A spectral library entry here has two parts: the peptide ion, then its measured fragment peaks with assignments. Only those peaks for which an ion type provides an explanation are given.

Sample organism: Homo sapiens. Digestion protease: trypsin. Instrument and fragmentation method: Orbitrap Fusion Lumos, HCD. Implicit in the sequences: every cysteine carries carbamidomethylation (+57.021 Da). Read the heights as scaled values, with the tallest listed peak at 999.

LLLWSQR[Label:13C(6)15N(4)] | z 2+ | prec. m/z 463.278
159.091,33 immonium W | 185.127,72 y1 | 199.180,560 a2 | 216.097,19 int SQ | 227.175,306 b2 |
272.176,36 int LW-CO | 285.139,13 y4-NH3²⁺ | 300.171,34 int LW | 313.186,23 y2 | 340.260,17 b3 |
350.194,13 y5²⁺ | 400.218,258 y3 | 586.298,622 y4 | 681.365,32 y5-H2O | 699.383,999 y5 |
812.467,189 y6
Chance of being right: 99%

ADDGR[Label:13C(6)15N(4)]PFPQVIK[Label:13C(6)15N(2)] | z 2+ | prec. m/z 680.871
137.116,321 y1-H2O | 155.127,554 y1 | 268.211,508 y2 | 433.705,159 b8²⁺ | 497.736,581 b9²⁺ |
525.232,157 b5 | 530.326,456 y9²⁺ | 547.274,454 b10²⁺ | 587.840,553 y10²⁺ | 592.393,178 y5 |
769.351,476 b7 | 836.512,223 y7 | 966.473,155 a9 | 994.463,914 b9 | 1065.538,596 a10 |
1093.532,999 b10 | 1178.620,354 a11 | 1206.616,473 b11
Chance of being right: 99%

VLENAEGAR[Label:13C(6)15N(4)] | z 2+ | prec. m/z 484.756
185.128,82 y1 | 185.165,539 a2 | 213.160,202 b2 | 215.140,71 int LE-CO | 243.135,57 int LE |
313.187,162 y3 | 424.215,31 y4-H2O | 442.230,125 y4 | 513.268,140 y5 | 610.286,43 y6-NH3 |
627.311,468 y6 | 738.341,113 y7-H2O | 739.328,72 y7-NH3 | 756.353,999 y7 | 869.436,243 y8
Chance of being right: 99%

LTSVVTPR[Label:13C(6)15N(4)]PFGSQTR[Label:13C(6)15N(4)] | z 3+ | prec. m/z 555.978
120.080,54 immonium F | 159.112,44 int SV-CO | 173.127,66 int VT-CO | 185.126,45 y1 | 187.107,37 int SV |
187.143,149 a2 | 197.127,54 b2-H2O | 201.122,75 int VT | 215.138,109 b2 | 284.161,67 b3-H2O |
524.281,31 y9-H2O²⁺ | 533.290,131 y9²⁺ | 583.814,170 y10²⁺ | 633.349,489 y11²⁺ | 682.883,177 y12²⁺ |
717.393,53 y13-H2O²⁺ | 726.400,999 y13²⁺ | 776.923,336 y14²⁺ | 802.414,63 y7
Chance of being right: 99%